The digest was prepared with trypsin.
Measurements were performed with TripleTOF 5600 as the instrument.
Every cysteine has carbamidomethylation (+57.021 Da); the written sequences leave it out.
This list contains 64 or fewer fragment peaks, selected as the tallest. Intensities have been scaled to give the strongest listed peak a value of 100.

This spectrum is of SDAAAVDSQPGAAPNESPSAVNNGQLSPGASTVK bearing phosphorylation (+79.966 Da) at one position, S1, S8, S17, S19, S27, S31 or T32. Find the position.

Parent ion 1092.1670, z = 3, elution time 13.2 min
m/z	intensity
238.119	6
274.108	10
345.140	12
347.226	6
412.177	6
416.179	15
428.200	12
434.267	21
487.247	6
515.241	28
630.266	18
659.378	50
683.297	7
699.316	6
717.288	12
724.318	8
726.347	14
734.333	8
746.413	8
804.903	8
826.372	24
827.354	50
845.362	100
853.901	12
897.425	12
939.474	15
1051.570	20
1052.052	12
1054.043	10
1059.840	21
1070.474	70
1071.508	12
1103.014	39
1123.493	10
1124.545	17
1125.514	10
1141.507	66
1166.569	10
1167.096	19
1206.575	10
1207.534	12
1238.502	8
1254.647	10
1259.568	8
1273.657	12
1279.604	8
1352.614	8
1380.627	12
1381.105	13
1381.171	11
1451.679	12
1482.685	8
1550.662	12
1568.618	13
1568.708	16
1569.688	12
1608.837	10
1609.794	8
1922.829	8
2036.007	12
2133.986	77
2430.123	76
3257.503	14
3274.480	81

SDAAAVDSQPGAAPNESPSAVNNGQLS[Phospho]PGASTVK, modified at S27. Placement on S27 fits y4 at 434.267 and y7 at 659.378; placement on S31 does not. Compatible with y3 at 347.226, y4 at 434.267 and y7 at 659.378: S27. Not compatible: T32. Take y14++ at 726.347, y8 at 826.372 and y11 at 1124.545: this evidence fits S27 and not S19.

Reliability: 0.99
Annotated peaks: b3 (274.11), b4 (345.14), y3 (347.23), b5 (416.18), y4 (434.27), a6 (487.25), b6 (515.24), b7 (630.27), y7 (659.38), y14++ (726.35), y8 (826.37), b9-H2O (827.35), b9 (845.36), y17++ (853.90), y18++ (897.43), y22-H3PO4++ (1054.04), b12 (1070.47), y22++ (1103.01), b13-H2O (1123.49), y11 (1124.55), b13 (1141.51), y25-H3PO4++ (1166.57), y25-H2O++ (1206.58), y13-H3PO4 (1254.65), y26++ (1279.60), b15 (1352.61), y28++ (1380.63), y29-H3PO4++ (1381.17), y14 (1451.68), b17-H2O (1550.66), b17 (1568.71), y17-H3PO4 (1608.84), y21-H3PO4 (2036.01), y21 (2133.99), y25 (2430.12), p (3274.48)